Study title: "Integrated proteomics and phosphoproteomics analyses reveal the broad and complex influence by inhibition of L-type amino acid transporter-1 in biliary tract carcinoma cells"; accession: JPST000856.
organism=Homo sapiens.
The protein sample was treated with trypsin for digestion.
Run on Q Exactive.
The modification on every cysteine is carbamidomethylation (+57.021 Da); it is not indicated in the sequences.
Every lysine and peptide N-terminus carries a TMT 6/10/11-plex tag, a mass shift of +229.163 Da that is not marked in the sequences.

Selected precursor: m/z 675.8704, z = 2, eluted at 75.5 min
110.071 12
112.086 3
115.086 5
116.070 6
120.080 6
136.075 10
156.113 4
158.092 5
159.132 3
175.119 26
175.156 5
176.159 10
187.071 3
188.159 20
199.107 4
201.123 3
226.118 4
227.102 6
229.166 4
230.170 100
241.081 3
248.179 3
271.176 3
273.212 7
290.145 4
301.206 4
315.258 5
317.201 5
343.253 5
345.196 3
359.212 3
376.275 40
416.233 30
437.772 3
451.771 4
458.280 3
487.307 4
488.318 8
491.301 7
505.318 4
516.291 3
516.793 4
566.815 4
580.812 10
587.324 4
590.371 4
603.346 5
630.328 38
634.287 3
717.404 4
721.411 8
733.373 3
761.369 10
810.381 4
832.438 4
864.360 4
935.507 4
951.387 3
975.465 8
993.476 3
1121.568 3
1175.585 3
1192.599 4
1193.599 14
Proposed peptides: {"ADVDMVDK": 0.99}
Modified residues: only the fixed ones; Theoretical neutral mass: 1349.7266 Da; Precursor error: -0.3 ppm; Share of listed intensity explained: 49%; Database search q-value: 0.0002; Protein: Rabankyrin-5 (ANKFY1, Q9P2R3); Species: Homo sapiens; Order not shown by the fragments: V3-D4
Peaks accounted for:
230.170  cleaved tag
273.212  a1
301.206  b1
376.275  y1
416.233  b2
487.307  a3
491.301  y2
590.371  y3
630.328  b4
721.411  y4
733.373  a5
761.369  b5
935.507  y6
975.465  b7
Another precursor seems to contribute: MGESDDSILR/2 at m/z 676.34, with y1 175.119, y4 488.318, y5 603.346, b6 864.360, b7 951.387